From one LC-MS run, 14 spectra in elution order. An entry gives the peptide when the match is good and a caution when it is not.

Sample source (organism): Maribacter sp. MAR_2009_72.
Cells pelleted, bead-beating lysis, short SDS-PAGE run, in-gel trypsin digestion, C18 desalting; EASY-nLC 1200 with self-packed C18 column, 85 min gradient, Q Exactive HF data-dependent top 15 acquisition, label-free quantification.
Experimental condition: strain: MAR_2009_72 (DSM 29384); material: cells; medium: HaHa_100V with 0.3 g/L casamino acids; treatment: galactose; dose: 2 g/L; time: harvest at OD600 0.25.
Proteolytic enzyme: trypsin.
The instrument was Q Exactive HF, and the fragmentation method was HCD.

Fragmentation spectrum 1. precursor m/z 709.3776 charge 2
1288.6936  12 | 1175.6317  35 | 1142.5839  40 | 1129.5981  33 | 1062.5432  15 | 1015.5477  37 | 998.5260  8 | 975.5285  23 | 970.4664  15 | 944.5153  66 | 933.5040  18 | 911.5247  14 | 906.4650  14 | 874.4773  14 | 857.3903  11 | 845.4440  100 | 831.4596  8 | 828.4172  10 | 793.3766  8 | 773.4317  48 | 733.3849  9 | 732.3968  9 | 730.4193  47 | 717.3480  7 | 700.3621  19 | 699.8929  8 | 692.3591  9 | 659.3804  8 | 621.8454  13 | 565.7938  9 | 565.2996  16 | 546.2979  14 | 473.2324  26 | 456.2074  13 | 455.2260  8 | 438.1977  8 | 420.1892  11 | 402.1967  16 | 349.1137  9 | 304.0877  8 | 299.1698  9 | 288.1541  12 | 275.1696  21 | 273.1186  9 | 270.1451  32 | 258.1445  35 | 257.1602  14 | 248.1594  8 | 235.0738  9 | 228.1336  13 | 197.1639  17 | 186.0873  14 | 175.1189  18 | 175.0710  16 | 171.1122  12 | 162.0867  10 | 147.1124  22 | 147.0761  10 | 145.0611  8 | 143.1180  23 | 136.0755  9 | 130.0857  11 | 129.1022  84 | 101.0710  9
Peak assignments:
imm Q	101.07
y1-H2O	129.10
y1-NH3	130.09
int AV-CO	143.12
a2	147.08
y1	147.11
int AV	171.11
b2	175.07
int NA	186.09
int LN	228.13
y2-H2O	257.16
y2-NH3	258.14
b3-H2O	270.15
y2	275.17
b3	288.15
int LNA	299.17
b4	402.20
b5-H2O	455.23
b5-NH3	456.21
b5	473.23
y4	546.30
y10++	565.30
y11++	621.85
y5	659.38
precursor-NH3++	700.36
y6	730.42
y7-NH3	828.42
y7	845.44
y8	944.52
y9-NH3	998.53
y9	1015.55
y10	1129.60
b11	1142.58
ID: SSLNAVDALRDQK selected as M+1
Estimated confidence: near certain, 99%

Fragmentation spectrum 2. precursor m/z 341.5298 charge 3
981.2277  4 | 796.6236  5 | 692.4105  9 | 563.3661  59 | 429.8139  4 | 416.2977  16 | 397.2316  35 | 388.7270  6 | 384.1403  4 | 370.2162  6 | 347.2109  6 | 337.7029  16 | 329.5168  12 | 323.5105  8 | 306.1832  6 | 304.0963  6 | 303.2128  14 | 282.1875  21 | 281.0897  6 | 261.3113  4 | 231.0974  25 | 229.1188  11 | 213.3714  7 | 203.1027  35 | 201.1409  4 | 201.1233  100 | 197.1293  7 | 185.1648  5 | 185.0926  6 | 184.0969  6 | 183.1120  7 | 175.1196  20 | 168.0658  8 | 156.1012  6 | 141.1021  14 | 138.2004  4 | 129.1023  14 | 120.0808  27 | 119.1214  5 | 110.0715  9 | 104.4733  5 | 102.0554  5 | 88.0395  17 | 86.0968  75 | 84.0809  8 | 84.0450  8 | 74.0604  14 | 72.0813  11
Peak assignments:
imm T	74.06
imm E-H2O	84.05
imm K-NH3	84.08
imm L/I	86.10
a1	88.04
imm E	102.06
imm F	120.08
y1	175.12
a2	201.12
int TE-CO	203.10
b2	229.12
int TE	231.10
y4++	282.19
y2	303.21
y5-H2O++	337.70
y6++	397.23
y3	416.30
y4	563.37
y5	692.41
ID: DLTEFIKR selected as M+1
Estimated confidence: near certain, 99%

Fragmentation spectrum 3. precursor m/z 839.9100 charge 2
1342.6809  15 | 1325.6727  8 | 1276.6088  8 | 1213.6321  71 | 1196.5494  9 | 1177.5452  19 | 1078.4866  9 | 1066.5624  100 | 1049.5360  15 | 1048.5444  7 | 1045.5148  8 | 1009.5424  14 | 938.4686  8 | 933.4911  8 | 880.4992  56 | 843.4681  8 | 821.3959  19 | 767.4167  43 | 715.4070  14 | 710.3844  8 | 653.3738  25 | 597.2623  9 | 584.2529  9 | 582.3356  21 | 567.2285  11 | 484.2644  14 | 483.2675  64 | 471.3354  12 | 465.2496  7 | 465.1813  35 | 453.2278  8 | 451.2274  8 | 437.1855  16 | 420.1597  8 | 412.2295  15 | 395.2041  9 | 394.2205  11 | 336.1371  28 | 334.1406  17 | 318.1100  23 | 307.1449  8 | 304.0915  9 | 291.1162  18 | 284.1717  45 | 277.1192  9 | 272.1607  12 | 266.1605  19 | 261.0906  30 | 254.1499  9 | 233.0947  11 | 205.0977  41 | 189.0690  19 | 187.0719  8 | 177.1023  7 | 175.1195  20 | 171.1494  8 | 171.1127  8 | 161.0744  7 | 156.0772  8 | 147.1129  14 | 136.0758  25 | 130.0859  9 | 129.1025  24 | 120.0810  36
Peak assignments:
imm F	120.08
y1-H2O	129.10
y1-NH3	130.09
y1	147.11
int GM-CO	161.07
int AV	171.11
a2	177.10
int GE	187.07
int GM	189.07
b2	205.10
int ME-CO	233.09
int ME	261.09
y2-H2O	266.16
int EF	277.12
y2	284.17
int GME	318.11
int EFG	334.14
b3	336.14
y3-H2O	394.22
y3-NH3	395.20
y3	412.23
a4	437.19
b4	465.18
y4	483.27
y5	582.34
y6	653.37
y7	767.42
y8	880.50
y9	1009.54
y10-H2O	1048.54
y10-NH3	1049.54
y10	1066.56
b11-H2O	1177.55
y11	1213.63
y12	1342.68
ID: FGMEFGELNAVAQHK selected as M+1
Estimated confidence: near certain, 99%

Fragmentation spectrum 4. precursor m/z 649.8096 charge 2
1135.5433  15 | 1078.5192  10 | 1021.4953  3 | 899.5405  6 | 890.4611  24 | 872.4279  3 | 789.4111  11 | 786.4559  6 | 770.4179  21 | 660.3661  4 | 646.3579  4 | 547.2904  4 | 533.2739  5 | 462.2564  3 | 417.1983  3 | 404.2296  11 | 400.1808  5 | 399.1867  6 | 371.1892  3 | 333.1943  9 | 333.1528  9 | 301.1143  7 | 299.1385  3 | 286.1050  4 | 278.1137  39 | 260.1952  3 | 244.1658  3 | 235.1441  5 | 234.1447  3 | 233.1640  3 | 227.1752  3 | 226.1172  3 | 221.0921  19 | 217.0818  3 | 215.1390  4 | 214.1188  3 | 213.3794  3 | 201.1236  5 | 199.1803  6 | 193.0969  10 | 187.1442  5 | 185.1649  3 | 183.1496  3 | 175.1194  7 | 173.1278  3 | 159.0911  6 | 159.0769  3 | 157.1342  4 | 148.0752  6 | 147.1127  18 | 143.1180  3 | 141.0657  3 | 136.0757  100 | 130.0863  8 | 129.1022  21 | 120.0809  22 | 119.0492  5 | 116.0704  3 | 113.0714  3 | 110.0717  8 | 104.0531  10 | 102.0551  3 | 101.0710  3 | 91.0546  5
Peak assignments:
imm E	102.06
imm M	104.05
y1-H2O	129.10
y1-NH3	130.09
imm Y	136.08
y1	147.11
imm W	159.09
a2	193.10
b2	221.09
b3	278.11
y2	333.19
y3	404.23
y4	547.29
y5	660.37
y6	789.41
y7	890.46
y8	1021.50
y9	1078.52
y10	1135.54
ID: YGGMTELE[+14.0157]AWK
Estimated confidence: toss-up, 45%
Other candidates: YGGMTE[+14.0157]LEAWK, toss-up, 45%

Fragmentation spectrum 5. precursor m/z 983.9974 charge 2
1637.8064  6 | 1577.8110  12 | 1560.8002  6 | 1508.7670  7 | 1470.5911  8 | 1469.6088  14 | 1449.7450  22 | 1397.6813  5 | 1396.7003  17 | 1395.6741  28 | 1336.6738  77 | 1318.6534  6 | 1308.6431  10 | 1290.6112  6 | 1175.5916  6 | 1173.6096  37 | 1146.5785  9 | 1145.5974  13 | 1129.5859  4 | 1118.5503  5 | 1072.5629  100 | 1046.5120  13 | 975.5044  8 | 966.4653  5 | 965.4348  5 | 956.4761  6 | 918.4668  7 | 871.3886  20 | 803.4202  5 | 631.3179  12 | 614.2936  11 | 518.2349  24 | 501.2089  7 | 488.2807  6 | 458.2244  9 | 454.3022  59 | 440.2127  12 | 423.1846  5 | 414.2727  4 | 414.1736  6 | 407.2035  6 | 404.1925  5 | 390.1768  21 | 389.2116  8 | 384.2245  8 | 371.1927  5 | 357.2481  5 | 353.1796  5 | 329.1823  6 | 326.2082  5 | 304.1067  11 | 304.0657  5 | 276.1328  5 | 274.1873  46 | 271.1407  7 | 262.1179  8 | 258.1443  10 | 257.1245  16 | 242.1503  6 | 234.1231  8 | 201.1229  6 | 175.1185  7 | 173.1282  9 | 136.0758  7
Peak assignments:
imm Y	136.08
a2	173.13
b2	201.12
int LGA	242.15
b3	258.14
b4	329.18
y3	357.25
int LGAE	371.19
b5-H2O	440.21
y4	454.30
b5	458.22
y7	803.42
y8	918.47
y9	1046.51
y10	1145.60
y11	1308.64
y12	1395.67
y13	1508.77
y14	1637.81
ID: SLGAEISYVQDEGYPPIK selected as M+1
Estimated confidence: near certain, 99%

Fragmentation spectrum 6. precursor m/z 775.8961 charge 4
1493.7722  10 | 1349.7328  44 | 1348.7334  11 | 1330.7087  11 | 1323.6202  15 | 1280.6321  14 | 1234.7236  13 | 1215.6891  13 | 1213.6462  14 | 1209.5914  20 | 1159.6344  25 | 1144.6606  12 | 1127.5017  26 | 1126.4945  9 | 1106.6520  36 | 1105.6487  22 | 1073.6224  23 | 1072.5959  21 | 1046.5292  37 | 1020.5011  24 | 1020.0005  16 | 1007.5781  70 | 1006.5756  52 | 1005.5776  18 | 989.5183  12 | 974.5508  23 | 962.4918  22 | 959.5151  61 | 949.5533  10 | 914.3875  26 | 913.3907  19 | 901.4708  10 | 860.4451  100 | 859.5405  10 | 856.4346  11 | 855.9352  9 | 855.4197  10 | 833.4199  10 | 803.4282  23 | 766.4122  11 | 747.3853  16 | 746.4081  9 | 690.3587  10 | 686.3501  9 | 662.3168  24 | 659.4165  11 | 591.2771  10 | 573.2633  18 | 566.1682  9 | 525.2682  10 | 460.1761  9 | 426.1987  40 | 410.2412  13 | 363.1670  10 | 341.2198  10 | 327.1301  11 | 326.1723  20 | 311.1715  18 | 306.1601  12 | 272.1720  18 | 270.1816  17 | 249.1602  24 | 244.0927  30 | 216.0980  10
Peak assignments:
a2	249.16
y6	659.42
y14++	747.39
y16++	855.42
y8	859.54
b9	962.49
y9	974.55
y20++	1020.00
y20++ isotope	1020.50
y10	1073.62
y11	1144.66
y12	1215.69
y13	1330.71
y14	1493.77
ID: LYGKLN[+0.9840]GTNVGGNTSEYDAAVDSLAAEIKK selected as M+1
Estimated confidence: toss-up, 50%
Other candidates: LYGKLNGTN[+0.9840]VGGNTSEYDAAVDSLAAEIKK selected as M+1, long shot, 35%

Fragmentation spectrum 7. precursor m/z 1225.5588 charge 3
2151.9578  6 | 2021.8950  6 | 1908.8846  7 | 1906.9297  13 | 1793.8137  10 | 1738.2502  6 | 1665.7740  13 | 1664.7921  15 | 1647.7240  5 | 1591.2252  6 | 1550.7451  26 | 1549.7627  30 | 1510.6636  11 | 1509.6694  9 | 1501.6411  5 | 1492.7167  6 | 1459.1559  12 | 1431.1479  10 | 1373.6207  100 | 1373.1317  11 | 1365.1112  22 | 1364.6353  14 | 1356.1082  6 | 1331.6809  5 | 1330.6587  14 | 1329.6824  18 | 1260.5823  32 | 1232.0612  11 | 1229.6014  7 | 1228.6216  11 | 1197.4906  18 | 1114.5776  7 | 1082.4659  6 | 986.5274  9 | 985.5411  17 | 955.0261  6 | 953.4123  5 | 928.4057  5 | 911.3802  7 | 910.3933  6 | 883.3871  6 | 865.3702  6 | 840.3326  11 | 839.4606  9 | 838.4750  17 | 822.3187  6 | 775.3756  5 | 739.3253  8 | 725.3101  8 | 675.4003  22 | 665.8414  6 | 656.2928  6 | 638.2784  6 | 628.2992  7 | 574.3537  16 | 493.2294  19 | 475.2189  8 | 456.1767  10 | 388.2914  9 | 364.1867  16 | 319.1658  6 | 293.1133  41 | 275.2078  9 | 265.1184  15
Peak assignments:
int YT	265.12
y2	275.21
int YE	293.11
b3	364.19
y3	388.29
int YEY	456.18
b4-H2O	475.22
b4	493.23
y5	574.35
a5	628.30
b5-H2O	638.28
b5	656.29
y6	675.40
b6-H2O	739.33
y13++	775.38
y7	838.48
b8-H2O	910.39
b8-NH3	911.38
b8	928.41
y8	985.54
y9	1114.58
y10	1228.62
y21++	1232.06
y22++	1260.58
y11	1329.68
y24-H2O++	1364.64
y24-NH3++	1365.11
y24++	1373.62
y26++	1459.16
y12	1492.72
y27++	1509.67
y13	1549.76
y28++	1591.23
y14-NH3	1647.72
y14	1664.79
y15	1793.81
y16	1906.93
y17	2021.90
ID: SIYEYTGNPEGPSQEDLEN[+0.9840]GYTNEFYTGEIKK selected as M+1
Estimated confidence: very likely, 85%

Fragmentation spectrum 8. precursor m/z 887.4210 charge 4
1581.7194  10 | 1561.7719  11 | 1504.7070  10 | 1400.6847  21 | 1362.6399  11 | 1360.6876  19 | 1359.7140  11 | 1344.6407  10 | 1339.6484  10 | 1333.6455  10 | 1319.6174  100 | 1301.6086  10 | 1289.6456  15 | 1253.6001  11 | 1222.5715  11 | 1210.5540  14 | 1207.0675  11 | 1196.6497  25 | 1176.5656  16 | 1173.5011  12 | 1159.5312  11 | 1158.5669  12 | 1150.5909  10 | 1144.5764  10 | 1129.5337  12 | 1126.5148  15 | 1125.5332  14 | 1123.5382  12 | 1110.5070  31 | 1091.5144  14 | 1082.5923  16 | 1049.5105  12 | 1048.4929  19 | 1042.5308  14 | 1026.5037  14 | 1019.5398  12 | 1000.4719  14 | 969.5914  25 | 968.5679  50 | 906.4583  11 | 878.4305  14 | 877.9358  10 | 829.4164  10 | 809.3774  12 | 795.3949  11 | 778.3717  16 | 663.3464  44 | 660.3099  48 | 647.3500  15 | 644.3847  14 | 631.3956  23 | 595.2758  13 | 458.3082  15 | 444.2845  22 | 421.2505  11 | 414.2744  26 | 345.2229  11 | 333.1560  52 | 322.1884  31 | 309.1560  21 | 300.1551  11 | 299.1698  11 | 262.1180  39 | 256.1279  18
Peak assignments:
y12++	660.31
y15++	809.38
y24+++	878.43
y10	1091.51
y11	1222.57
y12-H2O	1301.61
y12	1319.62
ID: NYAYLSAEEEEGMKIAQANIPMDDDGKISVDK selected as M+2
Estimated confidence: toss-up, 50%

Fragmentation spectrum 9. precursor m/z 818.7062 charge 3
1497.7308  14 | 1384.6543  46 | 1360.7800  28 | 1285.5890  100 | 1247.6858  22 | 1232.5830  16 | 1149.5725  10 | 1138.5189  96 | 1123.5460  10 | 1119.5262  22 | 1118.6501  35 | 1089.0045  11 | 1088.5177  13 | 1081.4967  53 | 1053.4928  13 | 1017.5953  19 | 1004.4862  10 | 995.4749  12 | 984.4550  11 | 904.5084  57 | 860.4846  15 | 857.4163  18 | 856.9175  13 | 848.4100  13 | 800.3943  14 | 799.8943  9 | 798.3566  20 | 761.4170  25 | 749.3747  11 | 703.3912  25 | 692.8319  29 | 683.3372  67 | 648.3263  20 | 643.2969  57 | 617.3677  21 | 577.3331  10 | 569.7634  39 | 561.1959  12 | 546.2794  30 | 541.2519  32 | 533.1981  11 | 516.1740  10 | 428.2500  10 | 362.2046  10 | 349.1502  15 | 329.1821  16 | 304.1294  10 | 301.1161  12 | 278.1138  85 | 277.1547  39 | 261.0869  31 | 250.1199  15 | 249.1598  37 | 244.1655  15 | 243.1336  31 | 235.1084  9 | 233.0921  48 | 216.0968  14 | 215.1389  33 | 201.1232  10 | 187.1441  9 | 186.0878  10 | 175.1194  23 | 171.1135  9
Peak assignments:
y1	175.12
int NA	186.09
int TL-CO	187.14
int TL	215.14
int NT	216.10
a2	250.12
b2-NH3	261.09
b2	278.11
int NAD	301.12
int NTL	329.18
b3	349.15
int NTLV	428.25
y9++	541.25
y5	546.28
b5-NH3	561.20
y10++	569.76
y11++	643.30
y6	683.34
y12++	692.83
y13++	749.37
y14++	799.89
y14++ isotope	800.39
y15-NH3++	848.41
y15++	856.92
y15++ isotope	857.42
y17++	995.47
y9	1081.50
y10	1138.52
y11	1285.59
y12	1384.65
y13	1497.73
ID: YNADNYNTLVFGPWDHGGWAR selected as M+1
Estimated confidence: very likely, 95%

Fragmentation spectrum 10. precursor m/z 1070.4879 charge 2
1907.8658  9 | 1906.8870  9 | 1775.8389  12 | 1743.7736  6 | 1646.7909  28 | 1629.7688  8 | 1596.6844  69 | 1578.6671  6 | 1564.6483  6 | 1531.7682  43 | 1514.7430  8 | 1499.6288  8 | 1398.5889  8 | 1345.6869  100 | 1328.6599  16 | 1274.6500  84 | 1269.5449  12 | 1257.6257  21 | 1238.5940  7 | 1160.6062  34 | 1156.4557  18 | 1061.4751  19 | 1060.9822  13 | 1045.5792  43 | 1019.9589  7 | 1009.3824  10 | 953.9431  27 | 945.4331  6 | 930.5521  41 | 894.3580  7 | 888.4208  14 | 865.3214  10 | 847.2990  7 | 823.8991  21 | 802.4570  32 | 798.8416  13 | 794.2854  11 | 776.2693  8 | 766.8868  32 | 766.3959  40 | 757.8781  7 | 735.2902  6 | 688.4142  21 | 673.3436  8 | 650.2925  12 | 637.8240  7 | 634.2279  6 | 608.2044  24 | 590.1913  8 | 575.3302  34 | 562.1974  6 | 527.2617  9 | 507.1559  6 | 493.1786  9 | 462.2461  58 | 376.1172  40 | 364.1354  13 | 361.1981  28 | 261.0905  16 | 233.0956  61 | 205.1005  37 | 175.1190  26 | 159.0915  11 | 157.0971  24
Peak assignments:
imm W	159.09
y1	175.12
a2	205.10
b2	233.10
int ME	261.09
y2	361.20
b3	364.14
int MED	376.12
y3	462.25
b4	493.18
int MMED	507.16
int MEDW	562.20
y4	575.33
b5-H2O	590.19
b5	608.20
y10++	637.82
y11++	673.34
y5	688.41
y12-NH3++	757.88
b6-H2O	776.27
b6	794.29
y6	802.46
y13++	823.90
b7	865.32
y14++	888.42
y7	930.55
y15-NH3++	945.43
y15++	953.94
y8	1045.58
precursor-H2O++	1060.98
precursor-NH3++	1061.48
y9	1160.61
y10-NH3	1257.63
y10	1274.65
y11-NH3	1328.66
y11	1345.69
y12-NH3	1514.74
y12	1531.77
b13	1564.65
y13-NH3	1629.77
y13	1646.79
y14	1775.84
y15	1906.89
ID: TMMEDWANDDKNLLTWR selected as M+1
Estimated confidence: near certain, 99%

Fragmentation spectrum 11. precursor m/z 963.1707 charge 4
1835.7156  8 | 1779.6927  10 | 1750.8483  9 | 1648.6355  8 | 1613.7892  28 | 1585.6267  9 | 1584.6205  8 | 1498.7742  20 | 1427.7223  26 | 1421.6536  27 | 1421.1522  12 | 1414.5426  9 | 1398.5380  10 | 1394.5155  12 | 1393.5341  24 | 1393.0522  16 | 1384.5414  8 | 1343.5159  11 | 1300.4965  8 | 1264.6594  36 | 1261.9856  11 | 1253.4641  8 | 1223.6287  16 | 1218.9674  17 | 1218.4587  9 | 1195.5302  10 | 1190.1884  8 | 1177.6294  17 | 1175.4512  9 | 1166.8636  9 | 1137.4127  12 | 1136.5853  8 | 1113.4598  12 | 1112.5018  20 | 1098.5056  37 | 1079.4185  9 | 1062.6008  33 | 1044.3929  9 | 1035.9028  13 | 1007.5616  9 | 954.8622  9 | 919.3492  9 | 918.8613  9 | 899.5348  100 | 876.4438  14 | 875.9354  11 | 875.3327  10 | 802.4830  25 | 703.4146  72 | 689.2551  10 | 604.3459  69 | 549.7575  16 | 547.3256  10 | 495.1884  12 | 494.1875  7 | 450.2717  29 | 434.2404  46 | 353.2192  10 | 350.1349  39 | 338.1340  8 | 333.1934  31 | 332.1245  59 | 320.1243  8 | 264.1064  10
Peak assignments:
int SYS-H2O	320.12
b3-H2O	332.12
y2	333.19
int SYS	338.13
b3	350.13
int PVVG	353.22
y3	434.24
y8++	450.27
int SYNE	494.19
b4-H2O	495.19
y4	547.33
y5	604.35
y6	703.41
y7	802.48
y15++	875.94
y15++ isotope	876.44
y8	899.53
y9	1062.60
y10	1177.63
y29+++	1195.53
y11	1264.66
y23++	1421.15
y23++ isotope	1421.65
y12	1427.72
y13	1498.77
y14	1613.79
y15	1750.85
ID: DFSYSYNEPMHNDYFWHDAYSDYPVVGITWK selected as M+3
Estimated confidence: toss-up, 55%
Other candidates: DFSYSYN[+0.9840]EPMHNDYFWHDAYSDYPVVGITWK selected as M+2, long shot, 25%; DFSYSYNEPMHN[+0.9840]DYFWHDAYSDYPVVGITWK selected as M+2, long shot, 15%

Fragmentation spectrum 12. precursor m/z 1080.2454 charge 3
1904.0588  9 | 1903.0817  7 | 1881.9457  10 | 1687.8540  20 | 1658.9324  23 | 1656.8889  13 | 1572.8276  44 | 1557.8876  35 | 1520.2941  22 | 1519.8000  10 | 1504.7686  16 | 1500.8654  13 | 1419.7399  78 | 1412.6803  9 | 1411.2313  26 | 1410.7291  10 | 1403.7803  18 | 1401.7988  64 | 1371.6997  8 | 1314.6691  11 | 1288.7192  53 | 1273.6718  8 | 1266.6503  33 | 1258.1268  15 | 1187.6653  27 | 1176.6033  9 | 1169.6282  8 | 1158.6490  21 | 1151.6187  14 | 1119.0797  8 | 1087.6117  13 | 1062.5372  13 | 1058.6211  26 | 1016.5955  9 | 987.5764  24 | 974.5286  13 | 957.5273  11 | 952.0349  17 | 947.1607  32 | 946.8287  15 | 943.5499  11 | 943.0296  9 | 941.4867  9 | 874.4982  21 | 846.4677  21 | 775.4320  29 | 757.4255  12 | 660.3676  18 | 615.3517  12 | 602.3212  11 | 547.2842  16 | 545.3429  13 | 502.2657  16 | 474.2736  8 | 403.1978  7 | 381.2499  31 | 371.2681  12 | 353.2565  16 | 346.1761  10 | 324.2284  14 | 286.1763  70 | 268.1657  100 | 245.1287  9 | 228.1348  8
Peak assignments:
int IN	228.13
b3-H2O	268.17
b3	286.18
int IPI	324.23
b4-H2O	381.25
y5	547.28
int PILYD	602.32
y6	660.37
y8	846.47
y9	974.53
y20++	1062.54
y10	1087.61
y21++	1119.08
y11	1158.65
y22++	1176.60
y23++	1258.13
y12	1273.67
y24++	1314.67
y26-H2O++	1410.73
y26-NH3++	1411.23
y26++	1419.74
y28++	1519.80
y28++ isotope	1520.29
y15	1572.83
y16	1687.85
y18	1881.95
ID: VVSIPILYDINKGHN[+0.9840]GLEDALQSVLNQASK selected as M+2
Estimated confidence: very likely, 90%

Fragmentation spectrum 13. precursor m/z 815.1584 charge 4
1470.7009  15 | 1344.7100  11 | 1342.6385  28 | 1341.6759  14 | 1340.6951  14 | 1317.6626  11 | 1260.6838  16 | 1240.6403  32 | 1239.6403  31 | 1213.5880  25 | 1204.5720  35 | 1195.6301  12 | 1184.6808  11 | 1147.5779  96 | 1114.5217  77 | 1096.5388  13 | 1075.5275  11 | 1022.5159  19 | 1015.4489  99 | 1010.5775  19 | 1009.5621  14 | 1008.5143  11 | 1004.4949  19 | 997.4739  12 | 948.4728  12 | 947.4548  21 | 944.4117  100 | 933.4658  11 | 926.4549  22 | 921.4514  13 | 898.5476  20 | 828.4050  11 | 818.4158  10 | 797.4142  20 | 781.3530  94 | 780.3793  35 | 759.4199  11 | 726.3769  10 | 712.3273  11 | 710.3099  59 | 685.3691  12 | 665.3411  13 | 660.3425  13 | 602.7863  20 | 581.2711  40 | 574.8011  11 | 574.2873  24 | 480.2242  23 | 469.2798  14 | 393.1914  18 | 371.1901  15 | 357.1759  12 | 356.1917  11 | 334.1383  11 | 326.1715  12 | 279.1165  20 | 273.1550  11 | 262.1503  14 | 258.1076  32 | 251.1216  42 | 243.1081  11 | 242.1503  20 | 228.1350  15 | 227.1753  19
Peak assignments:
int LL	227.18
int LQ	242.15
int GNA	243.11
a2	251.12
int EQ	258.11
y2	262.15
int SGK	273.16
b2	279.12
int IGNA	356.19
int QEV	357.18
int QEI	371.19
y3	393.19
y4	480.22
y5	581.27
b11++	602.79
y6	710.31
b15++	780.38
y7	781.35
b8	818.42
b16-NH3++	828.41
y8	944.41
b9	947.45
b18-H2O++	948.47
y9	1015.45
b10	1075.53
y10	1114.52
b22-H2O++	1147.58
b11	1204.57
y11	1213.59
b12	1317.66
y12	1342.64
y13	1470.70
ID: FMSGKPVAEQEIGNALLQEVVAYAETSMSR selected as M+2
Estimated confidence: near certain, 98%

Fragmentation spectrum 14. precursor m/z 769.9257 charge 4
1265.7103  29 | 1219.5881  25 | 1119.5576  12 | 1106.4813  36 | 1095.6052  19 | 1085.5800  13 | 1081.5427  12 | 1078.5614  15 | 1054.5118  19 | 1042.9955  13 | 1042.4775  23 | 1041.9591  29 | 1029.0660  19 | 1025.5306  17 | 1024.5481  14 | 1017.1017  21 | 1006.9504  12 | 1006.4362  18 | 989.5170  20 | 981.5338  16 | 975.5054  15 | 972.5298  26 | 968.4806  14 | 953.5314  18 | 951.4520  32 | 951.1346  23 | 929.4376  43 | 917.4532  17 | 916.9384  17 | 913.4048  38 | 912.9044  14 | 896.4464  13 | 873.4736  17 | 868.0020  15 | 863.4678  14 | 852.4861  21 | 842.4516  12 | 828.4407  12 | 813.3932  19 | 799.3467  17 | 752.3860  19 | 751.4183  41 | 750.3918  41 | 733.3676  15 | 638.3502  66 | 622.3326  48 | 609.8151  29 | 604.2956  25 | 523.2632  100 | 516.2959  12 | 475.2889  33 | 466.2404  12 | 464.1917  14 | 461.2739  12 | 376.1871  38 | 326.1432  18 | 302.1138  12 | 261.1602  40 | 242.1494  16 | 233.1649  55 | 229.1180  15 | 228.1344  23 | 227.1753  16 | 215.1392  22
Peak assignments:
a2	233.16
int GLA	242.15
b2	261.16
b3	376.19
y5	475.29
b5	604.30
y6	638.35
y8	852.49
y17++	868.00
b8	929.44
y9	953.53
b18-H2O++	981.53
y11	1095.61
y13	1265.71
ID: FLDIDPNNIANIEVLKGLAATTLYGTLGK selected as M+2
Estimated confidence: very likely, 85%